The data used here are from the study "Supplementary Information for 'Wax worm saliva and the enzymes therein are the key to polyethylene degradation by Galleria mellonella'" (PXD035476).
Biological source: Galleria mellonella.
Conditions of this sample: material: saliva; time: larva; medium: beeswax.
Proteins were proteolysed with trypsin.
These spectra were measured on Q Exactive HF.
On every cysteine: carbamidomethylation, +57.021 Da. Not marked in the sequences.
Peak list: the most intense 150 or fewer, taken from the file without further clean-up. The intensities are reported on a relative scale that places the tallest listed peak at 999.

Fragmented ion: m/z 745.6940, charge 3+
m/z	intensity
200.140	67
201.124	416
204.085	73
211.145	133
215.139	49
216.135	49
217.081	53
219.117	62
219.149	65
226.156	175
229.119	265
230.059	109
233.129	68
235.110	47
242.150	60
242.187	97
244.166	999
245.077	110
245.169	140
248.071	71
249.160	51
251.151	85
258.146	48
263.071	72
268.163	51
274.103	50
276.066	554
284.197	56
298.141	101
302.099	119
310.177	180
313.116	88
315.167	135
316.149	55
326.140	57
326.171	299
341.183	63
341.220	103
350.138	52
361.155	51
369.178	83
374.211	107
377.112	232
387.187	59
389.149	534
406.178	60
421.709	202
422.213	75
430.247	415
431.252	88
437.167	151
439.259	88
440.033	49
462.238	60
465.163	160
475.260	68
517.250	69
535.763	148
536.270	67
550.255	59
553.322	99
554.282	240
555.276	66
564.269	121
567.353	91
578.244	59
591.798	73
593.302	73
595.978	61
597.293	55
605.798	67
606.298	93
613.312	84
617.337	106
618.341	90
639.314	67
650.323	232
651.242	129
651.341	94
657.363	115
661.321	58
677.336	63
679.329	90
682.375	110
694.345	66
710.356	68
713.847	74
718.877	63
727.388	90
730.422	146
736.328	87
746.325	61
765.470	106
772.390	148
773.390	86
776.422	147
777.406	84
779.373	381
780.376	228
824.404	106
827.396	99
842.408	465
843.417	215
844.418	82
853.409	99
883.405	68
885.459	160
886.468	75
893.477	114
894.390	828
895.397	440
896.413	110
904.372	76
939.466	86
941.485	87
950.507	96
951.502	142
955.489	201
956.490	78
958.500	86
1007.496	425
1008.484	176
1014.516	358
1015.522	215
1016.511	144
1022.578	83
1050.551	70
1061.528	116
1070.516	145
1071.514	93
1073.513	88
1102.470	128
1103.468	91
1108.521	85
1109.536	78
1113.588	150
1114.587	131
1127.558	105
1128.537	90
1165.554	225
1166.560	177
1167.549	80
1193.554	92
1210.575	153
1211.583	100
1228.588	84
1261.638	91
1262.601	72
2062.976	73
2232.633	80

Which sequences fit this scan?
CDLKPLDLDGTLDEGYWPK
Estimated confidence: 0.99
Could also be: -

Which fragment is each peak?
[(201.124, "DL-CO internal"), (211.145, "PL internal"), (215.139, "TL internal"), (217.081, "DE-CO internal"), (226.156, "y2-H2O"), (229.119, "DL internal"), (242.187, "LK internal"), (244.166, "y2"), (245.077, "DE internal"), (245.169, "y2 isotope"), (248.071, "a2"), (274.103, "DGT internal"), (276.066, "b2"), (302.099, "DEG internal"), (326.171, "PLD internal"), (350.138, "EGY internal"), (361.155, "a3"), (387.187, "LDGT internal"), (389.149, "b3"), (421.709, "b7^2+"), (422.213, "b7^2+ isotope"), (430.247, "y3"), (431.252, "y3 isotope"), (439.259, "PLDL internal"), (465.163, "DEGY internal"), (517.250, "b4"), (535.763, "b9^2+"), (536.270, "b9^2+ isotope"), (554.282, "PLDLD internal"), (555.276, "b10-H2O^2+"), (564.269, "b10^2+"), (593.302, "y4"), (605.798, "b11-H2O^2+"), (606.298, "b11-H2O^2+ isotope"), (650.323, "y5"), (710.356, "b6-NH3"), (727.388, "b6"), (779.373, "y6"), (780.376, "y6 isotope"), (824.404, "b7-H2O"), (842.408, "b7"), (843.417, "b7 isotope"), (844.418, "b7 2nd isotope"), (894.390, "y7"), (895.397, "y7 isotope"), (955.489, "b8"), (956.490, "b8 isotope"), (1007.496, "y8"), (1070.516, "b9"), (1071.514, "b9 isotope"), (1108.521, "y9"), (1127.558, "b10"), (1165.554, "y10"), (1166.560, "y10 isotope"), (1210.575, "b11-H2O"), (1211.583, "b11-H2O isotope"), (1228.588, "b11")]

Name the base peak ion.
m/z 244.166 corresponds to y2, i.e. the last 2 residues (PK), charge 1+.

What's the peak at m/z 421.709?
The ion b7^2+ accounts for m/z 421.709: the first 7 residues (CDLKPLD), charge 2+.

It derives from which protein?
Basic juvenile hormone-suppressible protein 1 (LOC113509921, A0A6J1WF64), residues 293 to 311.